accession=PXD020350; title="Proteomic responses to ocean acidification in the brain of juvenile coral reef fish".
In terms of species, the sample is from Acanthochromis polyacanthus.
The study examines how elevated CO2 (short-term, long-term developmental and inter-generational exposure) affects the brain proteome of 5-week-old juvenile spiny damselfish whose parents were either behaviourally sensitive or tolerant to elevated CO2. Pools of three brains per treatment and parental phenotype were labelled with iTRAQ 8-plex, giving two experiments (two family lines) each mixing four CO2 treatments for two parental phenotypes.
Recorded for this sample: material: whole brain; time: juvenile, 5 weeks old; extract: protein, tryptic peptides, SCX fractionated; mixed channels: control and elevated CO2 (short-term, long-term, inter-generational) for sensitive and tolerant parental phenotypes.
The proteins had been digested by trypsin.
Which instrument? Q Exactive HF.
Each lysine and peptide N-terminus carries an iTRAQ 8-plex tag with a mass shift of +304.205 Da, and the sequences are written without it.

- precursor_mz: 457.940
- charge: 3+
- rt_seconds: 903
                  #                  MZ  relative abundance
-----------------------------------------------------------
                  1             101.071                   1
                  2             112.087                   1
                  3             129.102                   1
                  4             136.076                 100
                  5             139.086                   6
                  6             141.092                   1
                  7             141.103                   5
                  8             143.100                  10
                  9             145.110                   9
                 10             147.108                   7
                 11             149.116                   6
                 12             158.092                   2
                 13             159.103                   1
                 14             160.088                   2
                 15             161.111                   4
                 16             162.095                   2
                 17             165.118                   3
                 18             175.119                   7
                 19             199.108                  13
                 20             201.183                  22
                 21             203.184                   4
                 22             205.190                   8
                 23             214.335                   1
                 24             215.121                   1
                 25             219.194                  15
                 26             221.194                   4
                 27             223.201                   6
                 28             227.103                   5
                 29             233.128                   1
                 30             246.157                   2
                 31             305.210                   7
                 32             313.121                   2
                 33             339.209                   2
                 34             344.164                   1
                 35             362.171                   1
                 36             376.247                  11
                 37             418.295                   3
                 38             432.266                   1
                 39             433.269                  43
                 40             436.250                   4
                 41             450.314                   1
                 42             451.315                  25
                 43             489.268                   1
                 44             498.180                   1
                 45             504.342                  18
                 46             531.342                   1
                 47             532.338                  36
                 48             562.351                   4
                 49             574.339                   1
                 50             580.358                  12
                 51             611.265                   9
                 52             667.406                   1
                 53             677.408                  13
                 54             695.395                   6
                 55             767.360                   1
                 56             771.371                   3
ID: AGVYPEK [very strong, 99%]
Formula: C49[13C]14H102N14[15N]2O17
Bond coverage: 6 of 6
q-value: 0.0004
Observed mass: 1370.798 Da
Fragment annotation:
451.315,y1+
580.358,y2+
677.408,y3+
339.209,y3++
376.247,b1+
433.269,b2+
532.338,b3+
695.395,b4+
562.351,y2-H2O+
504.342,a3+
667.406,a4+
199.108,int. PE-CO
227.103,int. PE
136.076,immonium Y
305.210,cleaved tag